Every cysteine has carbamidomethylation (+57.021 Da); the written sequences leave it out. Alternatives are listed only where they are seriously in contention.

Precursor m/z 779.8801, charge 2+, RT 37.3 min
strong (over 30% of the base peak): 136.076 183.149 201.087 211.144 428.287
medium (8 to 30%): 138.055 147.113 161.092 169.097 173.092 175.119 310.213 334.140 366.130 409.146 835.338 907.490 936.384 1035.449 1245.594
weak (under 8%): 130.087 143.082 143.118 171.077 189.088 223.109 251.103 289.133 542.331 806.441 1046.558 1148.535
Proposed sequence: AEIPLVTNEECQR
Probability: 0.99
Modified residues: only the fixed ones
Precursor error: -0.0 ppm
Intensity explained: 29%
Cleavages seen: 7 of 12
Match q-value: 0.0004
Organism: Equus caballus
Measured neutral mass: 1557.746 Da
Peak annotations: 175.119: y1 +R, 835.338: y6, 936.384: y7 +T, 1035.449: y8 +V, 1148.535: y9 +L, 1245.594: y10 +P, 201.087: b2 +AE, 173.092: a2, 310.213: internal-PLV

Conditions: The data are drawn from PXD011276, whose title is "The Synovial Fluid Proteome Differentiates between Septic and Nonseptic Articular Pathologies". The biological source of the sample is Equus caballus. The digesting enzyme was trypsin. Spectrometer: Q Exactive.